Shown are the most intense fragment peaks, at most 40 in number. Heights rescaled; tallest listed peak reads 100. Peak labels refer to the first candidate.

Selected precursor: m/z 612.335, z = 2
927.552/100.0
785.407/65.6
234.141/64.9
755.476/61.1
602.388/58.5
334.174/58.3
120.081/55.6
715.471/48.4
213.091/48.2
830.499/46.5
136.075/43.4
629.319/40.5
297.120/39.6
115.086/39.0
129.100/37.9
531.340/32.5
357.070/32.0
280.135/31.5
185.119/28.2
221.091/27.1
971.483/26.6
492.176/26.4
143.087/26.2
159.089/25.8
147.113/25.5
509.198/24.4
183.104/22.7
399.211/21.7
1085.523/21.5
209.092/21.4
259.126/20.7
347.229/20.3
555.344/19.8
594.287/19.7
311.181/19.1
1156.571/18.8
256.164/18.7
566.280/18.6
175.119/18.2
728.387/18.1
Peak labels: 147.113 -> y(1) +K; 347.229 -> y(3) +IS; 602.388 -> y(6) +AAL; 715.471 -> y(7) +L; 830.499 -> y(8) +D; 927.552 -> y(9) +P; 297.120 -> b(3) +[Gln->pyro-Glu]-QAN; 509.198 -> b(5) +PD; 492.176 -> b(5)-NH3; 256.164 -> internal LAA
Proposed sequence: [Gln->pyro-Glu]-QANPDLAALISK 0.99
Modified residues: cyclisation to pyroglutamate on the N-terminus; Intensity explained: 29%; Backbone bonds with an ion: 6 of 11; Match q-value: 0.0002
Probable second peptide in the scan: AANDSFAANWGVMVSHR/3 at m/z 611.62, with 175.119 -> y(1); 399.211 -> y(3); 629.319 -> y(5); 728.387 -> y(6); 785.407 -> y(7); 971.483 -> y(8); 1156.571 -> y(10)

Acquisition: The proteins underwent trypsin digestion.